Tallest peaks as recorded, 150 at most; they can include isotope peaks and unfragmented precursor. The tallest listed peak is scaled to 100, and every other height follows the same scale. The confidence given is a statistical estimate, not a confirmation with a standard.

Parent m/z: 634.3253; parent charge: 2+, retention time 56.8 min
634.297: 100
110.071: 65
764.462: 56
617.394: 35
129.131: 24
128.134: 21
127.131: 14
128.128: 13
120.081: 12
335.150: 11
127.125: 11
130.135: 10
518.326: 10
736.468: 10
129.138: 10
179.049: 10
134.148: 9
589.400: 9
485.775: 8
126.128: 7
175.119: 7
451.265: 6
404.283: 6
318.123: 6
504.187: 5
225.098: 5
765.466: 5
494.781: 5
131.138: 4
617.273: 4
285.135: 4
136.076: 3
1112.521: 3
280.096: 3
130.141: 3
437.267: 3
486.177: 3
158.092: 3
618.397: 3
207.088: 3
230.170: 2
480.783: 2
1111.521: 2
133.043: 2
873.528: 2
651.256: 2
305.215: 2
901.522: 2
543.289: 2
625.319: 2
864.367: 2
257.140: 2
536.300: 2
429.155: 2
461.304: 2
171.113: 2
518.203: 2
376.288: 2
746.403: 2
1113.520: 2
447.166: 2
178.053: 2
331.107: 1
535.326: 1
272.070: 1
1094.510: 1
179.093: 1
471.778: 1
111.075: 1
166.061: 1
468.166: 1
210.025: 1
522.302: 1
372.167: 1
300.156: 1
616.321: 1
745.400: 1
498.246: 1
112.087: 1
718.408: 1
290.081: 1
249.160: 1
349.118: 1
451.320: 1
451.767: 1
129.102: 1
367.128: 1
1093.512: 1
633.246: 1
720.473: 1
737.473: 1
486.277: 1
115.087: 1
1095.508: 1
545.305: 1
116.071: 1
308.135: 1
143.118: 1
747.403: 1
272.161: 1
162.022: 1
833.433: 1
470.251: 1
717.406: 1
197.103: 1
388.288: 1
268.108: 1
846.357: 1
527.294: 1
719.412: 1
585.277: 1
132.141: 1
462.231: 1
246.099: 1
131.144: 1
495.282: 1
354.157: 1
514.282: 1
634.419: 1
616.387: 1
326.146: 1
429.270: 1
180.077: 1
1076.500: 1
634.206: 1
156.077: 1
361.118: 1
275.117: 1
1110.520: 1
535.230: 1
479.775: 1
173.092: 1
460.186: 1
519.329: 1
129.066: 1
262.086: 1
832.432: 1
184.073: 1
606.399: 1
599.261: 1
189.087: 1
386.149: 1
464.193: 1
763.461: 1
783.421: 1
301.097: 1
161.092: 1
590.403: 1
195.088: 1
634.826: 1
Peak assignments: y1 +C(cam) 179.049 | y2 +T 280.096 | y3 +S 367.128 | y4 +H 504.187 | y5 +F 651.256 | y8 +GGV 864.367 | b1 +(tmtpro)-V 404.283 | b2 +G 461.304 | b3 +G 518.326 | b4 +V 617.394 | b5 +F 764.462 | b6 +H 901.522 | b6^2 451.265 | b7^2 +S 494.781 | b8^2 +T 545.305 | y2-18 262.086 | y3-18 349.118 | y4-18 486.177 | y8-18 846.357 | b7-18^2 485.775 | b8-18^2 536.300 | a1 376.288 | a4 589.400 | a5 736.468 | a6 873.528 | p-18^2 625.319 | internal ST-28 161.092 | internal ST 189.087 | internal HS-28 197.103 | internal HS-18 207.088 | internal HS 225.098 | internal FH-28 257.140 | internal FH 285.135 | internal HST-18 308.135 | internal HST 326.146 | internal FHS-18 354.157 | internal FHS 372.167 | H immonium 110.071 | F immonium 120.081 | C(cam) immonium 133.043 | whole tag 305.215 | reporter 126.128 | reporter 127.125 | reporter 127.131 | reporter 128.128 | reporter 128.134 | reporter 129.131 | reporter 129.138 | reporter 130.135 | reporter 130.141 | reporter 131.138 | reporter 131.144 | reporter 132.141 | reporter 134.148 | H immonium+i 111.075 | b6^2+i 451.767 | b7-18^2+i 486.277 | b7^2+i 495.282 | b3+i 519.329 | a4+i 590.403 | b4+i 618.397 | a5+i 737.473 | b5+i 765.466
What it could be:
- (tmtpro)-VGGVFHSTC(cam): 99%
Modified residues: a TMTpro tag on the N-terminus and carbamidomethylation on C9
Molecular formula: C49[13C]7H87N13[15N]2O16S
Monoisotopic mass: 1266.6351 Da
Error: +0.7 ppm
Matched intensity: 66%
Bonds covered: 8 of 8
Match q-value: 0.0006
Species: Mus musculus
Neutral mass: 1266.636 Da
Stretches of unproven order: none

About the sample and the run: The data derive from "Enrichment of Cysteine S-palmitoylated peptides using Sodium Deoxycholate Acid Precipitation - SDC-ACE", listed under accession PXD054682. Species listed for the study: Acyrthosiphon pisum and Mus musculus. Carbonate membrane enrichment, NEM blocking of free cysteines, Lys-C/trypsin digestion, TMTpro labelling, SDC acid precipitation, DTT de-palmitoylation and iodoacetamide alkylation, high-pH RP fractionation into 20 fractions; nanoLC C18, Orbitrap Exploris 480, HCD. Experimental condition: material: tissue membrane protein fraction (pooled TMT mix of six tissues); tmt channels: kidney, heart, brain, liver, brown adipose tissue, white adipose tissue (2 replicates each), tissue mixture; extract: SDC-ACE enriched de-palmitoylated peptides; method: TMTpro labelling, high pH RP fractionation, Orbitrap Exploris 480, HCD; fraction: high pH fraction 04. Enzyme: trypsin. Tandem mass spectra were obtained by HCD.